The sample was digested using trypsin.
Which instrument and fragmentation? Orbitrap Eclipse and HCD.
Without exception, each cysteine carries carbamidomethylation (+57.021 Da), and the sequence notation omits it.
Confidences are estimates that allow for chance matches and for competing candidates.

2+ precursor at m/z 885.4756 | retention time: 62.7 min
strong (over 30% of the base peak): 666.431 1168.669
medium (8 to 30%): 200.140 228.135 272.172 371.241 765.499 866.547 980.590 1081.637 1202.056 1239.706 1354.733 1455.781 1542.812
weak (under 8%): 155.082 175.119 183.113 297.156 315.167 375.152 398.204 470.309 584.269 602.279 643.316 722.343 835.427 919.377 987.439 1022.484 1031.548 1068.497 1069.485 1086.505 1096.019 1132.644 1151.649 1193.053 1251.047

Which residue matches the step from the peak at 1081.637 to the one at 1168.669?
A difference of 87.032 is observed; it matches serine (S), residue mass 87.032.

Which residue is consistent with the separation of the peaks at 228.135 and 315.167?
Gap 87.032: serine (S), residue mass 87.032.

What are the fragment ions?
175.119 = y1, 200.140 = a2, 228.135 = b2, 272.172 = y2, 297.156 = b3-H2O, 315.167 = b3, 371.241 = y3, 375.152 = int(STDA), 398.204 = b4-H2O, 470.309 = y4, 584.269 = b6-H2O, 602.279 = b6, 666.431 = y6, 765.499 = y7, 866.547 = y8, 980.590 = y9, 987.439 = b10-H2O, 1081.637 = y10, 1086.505 = b11-H2O, 1151.649 = y11-NH3, 1168.669 = y11, 1239.706 = y12, 1354.733 = y13, 1455.781 = y14, 1542.812 = y15

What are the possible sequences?
NLSTDASTNTVPVVVPR
Match probability: 99%
Alternatives: none

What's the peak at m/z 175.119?
The ion y1 gives the peak at m/z 175.119; it corresponds to the last residue (R), charge 1+.